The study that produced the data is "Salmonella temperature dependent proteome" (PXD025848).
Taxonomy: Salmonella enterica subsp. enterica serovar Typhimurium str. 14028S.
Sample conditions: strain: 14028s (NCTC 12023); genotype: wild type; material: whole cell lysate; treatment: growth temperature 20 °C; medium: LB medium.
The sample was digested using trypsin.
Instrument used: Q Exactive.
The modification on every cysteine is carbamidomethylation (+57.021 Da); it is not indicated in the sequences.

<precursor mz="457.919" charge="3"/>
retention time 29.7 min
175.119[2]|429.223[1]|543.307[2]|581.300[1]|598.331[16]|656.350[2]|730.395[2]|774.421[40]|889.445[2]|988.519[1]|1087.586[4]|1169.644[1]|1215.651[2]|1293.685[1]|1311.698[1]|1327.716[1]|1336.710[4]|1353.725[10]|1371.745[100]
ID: QRVVDTGGRVER
ID confidence: 0.90
Formula: C55H98N22O19; Matched intensity: 87%; Measured neutral mass: 1370.735 Da
Assignments: y(1) 175.119, b(5)-NH3 581.300, b(5) 598.331, y(6)-NH3 656.350, y(7) 774.421, y(8) 889.445, y(9) 988.519, y(10) 1087.586, prec 1371.745